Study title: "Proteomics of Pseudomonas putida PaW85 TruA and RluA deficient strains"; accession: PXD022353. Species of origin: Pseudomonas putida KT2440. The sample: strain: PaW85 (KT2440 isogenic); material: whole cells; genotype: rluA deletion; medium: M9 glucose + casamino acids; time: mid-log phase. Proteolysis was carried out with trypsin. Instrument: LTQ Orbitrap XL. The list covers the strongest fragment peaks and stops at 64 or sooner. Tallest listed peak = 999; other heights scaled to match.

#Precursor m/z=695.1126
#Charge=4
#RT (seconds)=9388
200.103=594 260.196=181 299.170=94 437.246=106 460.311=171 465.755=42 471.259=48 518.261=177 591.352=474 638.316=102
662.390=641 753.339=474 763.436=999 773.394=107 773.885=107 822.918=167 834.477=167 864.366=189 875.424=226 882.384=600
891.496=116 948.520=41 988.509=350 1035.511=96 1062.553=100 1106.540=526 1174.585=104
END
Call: AQVEKDGFIWKDGAVAGGGGATAMTVLK (99%)
Formula: C123H197N33O38S; Calculated mass: 2776.4218 Da; Error: -0.2 ppm; Explained intensity: 67%; Protein: Mannose/glucose ABC transporter, glucose-binding periplasmic protein (gtsA, Q88P38); Protein positions: 50-77; Protein's organism: Pseudomonas putida
Peak assignments:
b2: 200.103
y2: 260.196
b3: 299.170
y9-H2O^2: 437.246
y4: 460.311
y10-H2O^2: 465.755
y5: 591.352
y6: 662.390
y7: 763.436
b14^2: 773.394
b15^2: 822.918
y8: 834.477
b8: 875.424
y9: 891.496
y10: 948.520
b9: 988.509
y12: 1062.553
b10: 1174.585